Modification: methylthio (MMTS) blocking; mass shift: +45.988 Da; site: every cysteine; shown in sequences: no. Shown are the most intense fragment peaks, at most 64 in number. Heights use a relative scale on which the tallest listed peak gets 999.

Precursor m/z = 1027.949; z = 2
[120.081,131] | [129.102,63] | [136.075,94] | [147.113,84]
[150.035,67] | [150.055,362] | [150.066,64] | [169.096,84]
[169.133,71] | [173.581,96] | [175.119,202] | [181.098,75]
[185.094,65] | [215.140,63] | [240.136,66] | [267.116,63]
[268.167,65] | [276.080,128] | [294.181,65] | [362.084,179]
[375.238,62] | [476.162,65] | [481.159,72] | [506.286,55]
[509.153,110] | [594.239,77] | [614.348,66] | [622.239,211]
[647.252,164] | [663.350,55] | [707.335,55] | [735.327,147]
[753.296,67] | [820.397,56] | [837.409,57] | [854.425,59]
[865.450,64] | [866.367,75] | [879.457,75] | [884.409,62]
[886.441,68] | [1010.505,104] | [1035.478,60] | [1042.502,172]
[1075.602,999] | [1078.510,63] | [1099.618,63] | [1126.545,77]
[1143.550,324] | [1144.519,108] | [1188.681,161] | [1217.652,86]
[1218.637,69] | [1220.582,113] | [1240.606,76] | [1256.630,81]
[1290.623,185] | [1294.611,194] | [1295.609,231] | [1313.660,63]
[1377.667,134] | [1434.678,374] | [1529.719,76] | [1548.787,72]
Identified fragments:
175.119  y1
375.238  y3
854.425  y7
1042.502  y9
1143.550  y10
1290.623  y11
1377.667  y12
1434.678  y13
837.409  y16-H2O++
120.081  imm. F
Sequence: VCDGSLGSFTSTSNFMSIR
Assignment confidence: 90%
Chemical formula: C85H135N23O30S3
Calculated monoisotopic mass: 2053.8907 Da
Bonds covered: 8 of 18
Species: Mus musculus

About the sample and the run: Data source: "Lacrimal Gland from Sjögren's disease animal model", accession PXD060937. Origin (species): Mus musculus. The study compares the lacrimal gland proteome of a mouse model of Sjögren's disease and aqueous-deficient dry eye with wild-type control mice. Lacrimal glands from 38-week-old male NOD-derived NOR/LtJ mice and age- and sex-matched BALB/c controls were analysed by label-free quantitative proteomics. Conditions of this sample: material: lacrimal gland; strain: NOR/LtJ (NOD-derived); health: Sjögren's disease model (dry eye); time: 38 weeks of age; extract: urea lysate, S-Trap tryptic digest. The protein sample was treated with trypsin for digestion. The peptide ions were fragmented by HCD; the mass spectrometer was Orbitrap Fusion ETD.